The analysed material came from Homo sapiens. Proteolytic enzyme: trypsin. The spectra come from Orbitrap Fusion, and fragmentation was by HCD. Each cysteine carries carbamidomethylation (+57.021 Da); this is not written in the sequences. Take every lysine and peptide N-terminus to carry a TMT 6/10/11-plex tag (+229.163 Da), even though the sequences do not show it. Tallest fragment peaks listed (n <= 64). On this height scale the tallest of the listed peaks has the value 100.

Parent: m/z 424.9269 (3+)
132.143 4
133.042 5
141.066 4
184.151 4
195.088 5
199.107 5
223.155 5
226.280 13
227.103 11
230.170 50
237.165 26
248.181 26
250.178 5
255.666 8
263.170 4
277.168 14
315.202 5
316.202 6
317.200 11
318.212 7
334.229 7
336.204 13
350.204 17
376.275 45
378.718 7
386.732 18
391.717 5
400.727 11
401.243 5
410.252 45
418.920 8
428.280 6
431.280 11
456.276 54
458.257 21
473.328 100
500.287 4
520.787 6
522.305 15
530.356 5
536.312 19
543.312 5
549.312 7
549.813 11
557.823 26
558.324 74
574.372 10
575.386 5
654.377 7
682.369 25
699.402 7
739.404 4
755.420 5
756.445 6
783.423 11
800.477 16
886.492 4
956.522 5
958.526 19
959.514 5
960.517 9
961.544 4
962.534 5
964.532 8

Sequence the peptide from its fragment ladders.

The precursor at m/z 424.9269 with charge 3+ has a neutral mass of 1271.759 Da.

y series, read from the C-terminus, starting from water plus a proton (19.018):
y1 376.275: +357.257 = K(+229.16)
y2 473.328: +97.053 = P
y3 574.372: +101.044 = T
y5 800.477: +226.105 = possibly E + P
From the end of the y ladder to the whole peptide (MH+): 472.29 = possibly R + S, after taking off the terminal +229.16

The b series goes from the N-terminus, and its starting value is a proton (1.007):
b1 317.200: +316.193 = S with the terminal +229.16
b? 699.402: +382.202 = an unread stretch
The whole peptide (MH+ - H2O) lies 555.35 above the last b ion, matching an unread stretch

The complement of y 800.477 lies 156.10 from b 317.200: R

Together the steps give SR<226.105>TPK, with each open stretch written as its mass.

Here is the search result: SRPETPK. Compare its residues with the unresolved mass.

226.105 = PE (calculated 226.095)
Peptide mass: 1271.760 Da (calculated).

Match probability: 0.95
Fragment assignments:
| m/z | ion |
|---|---|
| 376.275 | y1+ |
| 473.328 | y2+ |
| 237.165 | y2++ |
| 574.372 | y3+ |
| 800.477 | y5+ |
| 317.200 | b1+ |
| 699.402 | b4+ |
| 350.204 | b4++ |
| 400.727 | b5++ |
| 456.276 | b2-NH3+ |
| 277.168 | b3-NH3++ |
| 682.369 | b4-NH3+ |
| 783.423 | b5-NH3+ |
| 391.717 | b5-H2O++ |
| 418.920 | parent-H2O+++ |
| 230.170 | cleaved tag |